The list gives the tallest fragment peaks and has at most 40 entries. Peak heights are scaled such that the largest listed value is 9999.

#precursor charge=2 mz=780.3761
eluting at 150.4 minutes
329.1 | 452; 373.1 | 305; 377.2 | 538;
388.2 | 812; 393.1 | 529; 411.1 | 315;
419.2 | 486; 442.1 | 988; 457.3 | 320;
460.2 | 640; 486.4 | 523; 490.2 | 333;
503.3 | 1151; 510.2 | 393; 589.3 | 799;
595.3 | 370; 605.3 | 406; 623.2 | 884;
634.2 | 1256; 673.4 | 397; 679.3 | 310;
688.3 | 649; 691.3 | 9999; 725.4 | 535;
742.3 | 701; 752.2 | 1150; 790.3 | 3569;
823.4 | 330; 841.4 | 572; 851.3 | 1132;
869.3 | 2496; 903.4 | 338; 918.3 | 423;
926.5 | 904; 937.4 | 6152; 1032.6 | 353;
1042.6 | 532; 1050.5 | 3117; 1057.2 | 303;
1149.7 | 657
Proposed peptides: {"YSC[Carbamidomethyl]VLFVGMDNVR": "very strong"}
Share of listed intensity explained: 80%; Cleavages seen: 8 of 12; Measured neutral mass: 1558.738 Da; Residues the ladder does not order: Y1-C3, N11-R13
Assigned peaks: 388.2: y3, 503.3: y4, 634.2: y5, 691.3: y6, 790.3: y7, 937.4: y8, 1050.5: y9, 1149.7: y10, 411.1: b3, 510.2: b4, 623.2: b5, 869.3: b7, 926.5: b8, 1032.6: y9-H2O, 393.1: b3-H2O, 605.3: b5-H2O, 752.2: b6-H2O, 851.3: b7-H2O, 595.3: a5, 742.3: a6, 841.4: a7

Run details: Sample from Leishmania donovani. Mid-log promastigotes lysed in SDS/urea buffer; S-Trap trypsin digestion or short-run SDS-PAGE in-gel digestion with trypsin or chymotrypsin; C18 desalting; nanoLC (180 min gradient, C18) on LTQ-Orbitrap Velos Pro, top-20 DDA with dynamic exclusion. The digest was prepared with trypsin. Note that the instrument was LTQ Orbitrap Velos. The fragment scans are low resolution (about ±0.5 m/z).